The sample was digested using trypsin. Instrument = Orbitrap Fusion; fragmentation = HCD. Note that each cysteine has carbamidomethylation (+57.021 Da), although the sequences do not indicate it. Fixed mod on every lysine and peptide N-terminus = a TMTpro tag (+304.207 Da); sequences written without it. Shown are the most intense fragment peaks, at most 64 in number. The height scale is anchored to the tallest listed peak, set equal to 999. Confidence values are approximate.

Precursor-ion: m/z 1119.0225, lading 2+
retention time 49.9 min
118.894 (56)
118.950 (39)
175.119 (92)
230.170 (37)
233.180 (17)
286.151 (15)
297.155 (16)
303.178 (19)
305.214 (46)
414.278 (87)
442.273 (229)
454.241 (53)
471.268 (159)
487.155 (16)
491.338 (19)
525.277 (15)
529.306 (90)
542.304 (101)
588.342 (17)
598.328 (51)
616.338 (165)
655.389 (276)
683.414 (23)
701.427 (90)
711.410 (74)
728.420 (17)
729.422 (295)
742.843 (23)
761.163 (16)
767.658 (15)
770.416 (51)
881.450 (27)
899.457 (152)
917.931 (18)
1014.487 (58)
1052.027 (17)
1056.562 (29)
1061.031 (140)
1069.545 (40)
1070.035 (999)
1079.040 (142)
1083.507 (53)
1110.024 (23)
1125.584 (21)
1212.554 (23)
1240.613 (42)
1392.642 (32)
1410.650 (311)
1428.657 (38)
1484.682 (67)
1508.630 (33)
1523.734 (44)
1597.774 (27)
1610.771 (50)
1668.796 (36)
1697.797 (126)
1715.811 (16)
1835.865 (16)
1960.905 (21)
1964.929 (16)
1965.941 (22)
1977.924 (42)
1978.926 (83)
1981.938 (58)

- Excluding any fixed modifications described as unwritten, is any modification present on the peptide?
  Yes, namely phosphorylation on S8.

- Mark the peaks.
  175.119,y1
303.178,y2
471.268,y4
542.304,y5
655.389,y6
770.416,y7
899.457,y8
1014.487,y9
1508.630,y13
442.273,b1
529.306,b2
616.338,b3
729.422,b4
1056.562,b7
286.151,y2-NH3
454.241,y4-NH3
525.277,y5-NH3
881.450,y8-H2O
1083.507,y10-H3PO4
1212.554,y11-H3PO4
1410.650,y13-H3PO4
1523.734,y14-H3PO4
1610.771,y15-H3PO4
1697.797,y16-H3PO4
598.328,b3-H2O
711.410,b4-H2O
1125.584,b8-H3PO4
1240.613,b9-H3PO4
1484.682,b11-H3PO4
742.843,b11-H3PO4++
1597.774,b12-H3PO4
1668.796,b13-H3PO4
414.278,a1
588.342,a3
701.427,a4
1070.035,prec-H3PO4++
1110.024,prec-H2O++
297.155,int. PAQ
305.214,tag ion

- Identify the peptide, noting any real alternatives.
  HSSLPTES(+79.97)DEDIAPAQR
P(correct): 99%

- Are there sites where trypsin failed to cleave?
  Missed sites: 0.

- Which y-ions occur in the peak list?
  y1, y2, y4, y5, y6, y7, y8, y9 and y13.

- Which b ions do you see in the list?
  b1, b2, b3, b4 and b7.